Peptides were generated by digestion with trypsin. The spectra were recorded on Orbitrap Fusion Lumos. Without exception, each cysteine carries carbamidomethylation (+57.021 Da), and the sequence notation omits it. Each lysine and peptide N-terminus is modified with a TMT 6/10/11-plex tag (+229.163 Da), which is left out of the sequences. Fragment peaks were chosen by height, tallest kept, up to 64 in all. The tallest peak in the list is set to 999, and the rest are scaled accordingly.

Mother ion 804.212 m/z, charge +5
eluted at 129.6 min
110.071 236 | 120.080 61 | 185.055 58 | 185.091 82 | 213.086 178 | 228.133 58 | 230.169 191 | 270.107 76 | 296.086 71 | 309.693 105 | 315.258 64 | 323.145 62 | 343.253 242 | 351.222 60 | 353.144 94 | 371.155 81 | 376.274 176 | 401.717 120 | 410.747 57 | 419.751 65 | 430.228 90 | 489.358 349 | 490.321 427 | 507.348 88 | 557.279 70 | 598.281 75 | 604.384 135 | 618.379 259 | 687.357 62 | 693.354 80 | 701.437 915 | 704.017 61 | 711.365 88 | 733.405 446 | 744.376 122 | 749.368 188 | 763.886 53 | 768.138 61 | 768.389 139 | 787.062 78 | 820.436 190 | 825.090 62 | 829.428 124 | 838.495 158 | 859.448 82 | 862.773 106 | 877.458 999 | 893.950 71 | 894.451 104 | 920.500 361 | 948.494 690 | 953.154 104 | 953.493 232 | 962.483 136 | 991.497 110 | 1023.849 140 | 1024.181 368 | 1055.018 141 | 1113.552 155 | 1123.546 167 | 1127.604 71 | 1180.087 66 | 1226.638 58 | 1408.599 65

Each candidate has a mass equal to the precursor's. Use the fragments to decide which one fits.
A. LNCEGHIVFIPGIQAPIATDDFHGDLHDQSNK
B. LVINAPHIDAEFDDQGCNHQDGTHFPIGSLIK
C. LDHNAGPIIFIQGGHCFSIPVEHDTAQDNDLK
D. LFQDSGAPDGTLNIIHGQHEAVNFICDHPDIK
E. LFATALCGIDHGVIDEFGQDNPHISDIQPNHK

Option D. For the b and y ions, the match counts are 5 for A, 4 for B, 5 for C, 31 for D and 3 for E.

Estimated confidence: 99%
Fragment assignments:
- y1, 376.274
- y2, 489.358
- y3, 604.384
- y4, 701.437
- y4++, 351.222
- y5, 838.495
- y5++, 419.751
- y7, 1113.552
- y7++, 557.279
- y8, 1226.638
- y9++, 687.357
- y10++, 744.376
- y12++, 829.428
- y13++, 893.950
- y14++, 962.483
- y16++, 1055.018
- y17++, 1123.546
- y17+++, 749.368
- y18++, 1180.087
- y18+++, 787.062
- y20+++, 862.773
- y23+++, 953.154
- y24+++, 991.497
- y25+++, 1023.849
- b1, 343.253
- b2, 490.321
- b3, 618.379
- b4, 733.405
- b5, 820.436
- b6, 877.458
- b7, 948.494
- y5-H2O++, 410.747
- b6-H2O, 859.448
- a1, 315.258
- a7, 920.500
- internal PD-CO, 185.091
- internal PD, 213.086
- internal LN, 228.133
- internal PDG, 270.107
- internal HGQ, 323.145
- internal PDGT, 371.155
- internal PDGTLN, 598.281
- immonium H, 110.071
- immonium F, 120.080
- tag ion, 230.169
- y13++ iso1, 894.451
- y23+++ iso1, 953.493
- y25+++ iso1, 1024.181